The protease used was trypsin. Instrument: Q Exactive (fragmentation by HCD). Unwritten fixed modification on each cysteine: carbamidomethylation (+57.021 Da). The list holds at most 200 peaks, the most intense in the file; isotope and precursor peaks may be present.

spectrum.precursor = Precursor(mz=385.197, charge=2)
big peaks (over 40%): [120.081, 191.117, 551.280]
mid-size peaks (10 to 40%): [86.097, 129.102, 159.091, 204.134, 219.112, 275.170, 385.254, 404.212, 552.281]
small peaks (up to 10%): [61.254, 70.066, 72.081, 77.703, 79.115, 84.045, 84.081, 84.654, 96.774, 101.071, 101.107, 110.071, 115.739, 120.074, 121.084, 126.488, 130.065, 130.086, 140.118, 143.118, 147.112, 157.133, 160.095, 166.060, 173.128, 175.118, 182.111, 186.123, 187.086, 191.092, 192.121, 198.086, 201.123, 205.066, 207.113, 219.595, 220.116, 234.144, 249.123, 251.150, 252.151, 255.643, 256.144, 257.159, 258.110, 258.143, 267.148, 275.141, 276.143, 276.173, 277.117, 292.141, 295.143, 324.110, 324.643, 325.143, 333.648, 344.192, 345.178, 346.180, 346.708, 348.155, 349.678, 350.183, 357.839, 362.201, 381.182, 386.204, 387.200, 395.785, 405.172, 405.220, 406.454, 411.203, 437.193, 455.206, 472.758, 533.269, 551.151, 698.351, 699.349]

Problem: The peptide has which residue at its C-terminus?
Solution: Lysine [K].

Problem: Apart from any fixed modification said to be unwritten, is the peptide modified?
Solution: No, nothing to report.

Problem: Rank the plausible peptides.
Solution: {"AFFEAGK": "99%"}

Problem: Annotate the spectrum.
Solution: imm. F 120.081, a2+ 191.117, y5+ 551.280, y3+ 275.170, b2+ 219.112, y2+ 204.134, y4+ 404.212, y5+ iso1 552.281, y1-H2O+ 129.102, y1+ 147.112, y4-H2O+ 386.204, FE internal 277.117, imm. F iso1 121.084, imm. K-NH3 84.081, y6++ 349.678, y6+ 698.351, FF-CO internal 267.148, a2+ iso1 192.121, y2-H2O+ 186.123, y1-NH3+ 130.086, FF internal 295.143, FE-CO internal 249.123, y3+ iso1 276.173, FEA internal 348.155, y5++ 276.143, y3-H2O+ 257.159, y5-H2O+ 533.269, imm. E-H2O 84.045, FEAG internal 405.172, imm. K 101.107, y6++ iso1 350.183, b2+ iso1 220.116, y6+ iso1 699.349, EAG internal 258.110, y3-NH3+ 258.143

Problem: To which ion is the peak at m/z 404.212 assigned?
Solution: The peak at m/z 404.212 is the ion y4+, which here means the last 4 residues (EAGK), charge 1+.

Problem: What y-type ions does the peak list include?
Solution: y1, y2, y3, y4, y5 and y6.